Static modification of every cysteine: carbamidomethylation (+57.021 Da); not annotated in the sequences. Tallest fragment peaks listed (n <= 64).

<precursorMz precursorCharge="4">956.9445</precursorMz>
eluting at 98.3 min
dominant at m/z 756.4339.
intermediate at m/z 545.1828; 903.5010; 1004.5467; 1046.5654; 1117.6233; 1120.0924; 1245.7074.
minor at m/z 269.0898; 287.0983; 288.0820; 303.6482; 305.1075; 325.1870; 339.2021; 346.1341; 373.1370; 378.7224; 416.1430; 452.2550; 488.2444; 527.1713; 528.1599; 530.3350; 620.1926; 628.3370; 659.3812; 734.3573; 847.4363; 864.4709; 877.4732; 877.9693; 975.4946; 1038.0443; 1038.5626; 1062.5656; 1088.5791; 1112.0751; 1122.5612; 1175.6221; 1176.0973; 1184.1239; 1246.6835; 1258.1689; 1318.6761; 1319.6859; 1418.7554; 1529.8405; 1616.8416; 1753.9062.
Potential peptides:
  GDDQEFSEENCFQFPLQHSGNIQLTFPENIRK (90%)
Elemental formula: C167H246N46O56S | Monoisotopic mass: 3823.7537 Da | Precursor mass error: -1.2 ppm | Intensity explained: 73% | Bonds covered: 15 of 31 | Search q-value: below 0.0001 | Precursor neutral mass: 3823.749 Da | Order not shown by the fragments: G1-D3, F6-F12, P15-Q17, H18-S19, G20-I22, N29-K32
Peak labels: 288.0820: b3, 339.2021: internal-PLQ, 373.1370: internal-DQE, 378.7224: y6 2+, 416.1430: b4, 452.2550: y7 2+, 527.1713: b5-H2O, 528.1599: b5-NH3, 530.3350: y4, 545.1828: b5, 659.3812: y5, 756.4339: y6, 877.4732: y15 2+, 877.9693: y15 2+ iso1, 903.5010: y7, 1004.5467: y8, 1038.0443: y18-NH3 2+, 1046.5654: y18 2+, 1117.6233: y9, 1120.0924: y19 2+, 1175.6221: y20-NH3 2+, 1184.1239: y20 2+, 1245.7074: y10, 1529.8405: y13, 1753.9062: y15

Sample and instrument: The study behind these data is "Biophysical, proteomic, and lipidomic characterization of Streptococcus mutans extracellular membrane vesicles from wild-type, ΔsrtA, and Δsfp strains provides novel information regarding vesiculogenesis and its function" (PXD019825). This one is from Streptococcus mutans serotype C. Sample conditions: material: cytoplasmic membrane; medium: Terleckyj defined medium; genotype: srtA deletion. Digest: trypsin. The instrument used was Q Exactive HF.